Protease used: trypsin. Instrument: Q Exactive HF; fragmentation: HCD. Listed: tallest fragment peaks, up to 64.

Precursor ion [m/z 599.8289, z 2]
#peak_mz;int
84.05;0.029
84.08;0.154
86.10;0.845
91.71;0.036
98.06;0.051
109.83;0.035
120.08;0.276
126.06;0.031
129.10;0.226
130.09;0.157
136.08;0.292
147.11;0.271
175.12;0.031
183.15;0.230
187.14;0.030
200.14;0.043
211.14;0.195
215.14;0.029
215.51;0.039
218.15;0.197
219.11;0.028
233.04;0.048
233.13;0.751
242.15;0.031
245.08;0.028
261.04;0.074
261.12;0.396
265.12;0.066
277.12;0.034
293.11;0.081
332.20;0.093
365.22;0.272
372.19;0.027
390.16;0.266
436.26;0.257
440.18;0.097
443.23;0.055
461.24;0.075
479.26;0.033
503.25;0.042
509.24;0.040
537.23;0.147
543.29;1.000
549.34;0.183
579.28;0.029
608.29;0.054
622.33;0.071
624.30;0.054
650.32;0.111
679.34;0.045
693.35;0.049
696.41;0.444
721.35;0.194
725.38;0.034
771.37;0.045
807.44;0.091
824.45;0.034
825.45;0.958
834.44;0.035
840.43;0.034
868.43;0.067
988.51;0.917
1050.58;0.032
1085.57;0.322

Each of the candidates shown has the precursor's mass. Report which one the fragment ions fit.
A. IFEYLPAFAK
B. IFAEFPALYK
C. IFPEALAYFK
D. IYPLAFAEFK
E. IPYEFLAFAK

E = IPYEFLAFAK. Looking at matched b and y ions, we get 7 for A, 5 for B, 3 for C, 4 for D and 14 for E.

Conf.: firm
Peaks accounted for: imm(E-H2O) 84.05, imm(K-NH3) 84.08, imm(L/I) 86.10, imm(F) 120.08, y1-H2O 129.10, y1-NH3 130.09, imm(Y) 136.08, y1 147.11, a2 183.15, y2-H2O 200.14, b2 211.14, y2 218.15, AF internal 219.11, PY-CO internal 233.13, PY internal 261.12, YE-CO internal 265.12, EF internal 277.12, YE internal 293.11, FLA internal 332.20, y3 365.22, PYE internal 390.16, y4 436.26, YEF internal 440.18, EFLA internal 461.24, FLAF internal 479.26, b4 503.25, PYEF internal 537.23, y9 2+ 543.29, y5 549.34, a5 622.33, b5 650.32, y6 696.41, PYEFLA internal 721.35, y7-H2O 807.44, y7 825.45, b7 834.44, y8 988.51, y9 1085.57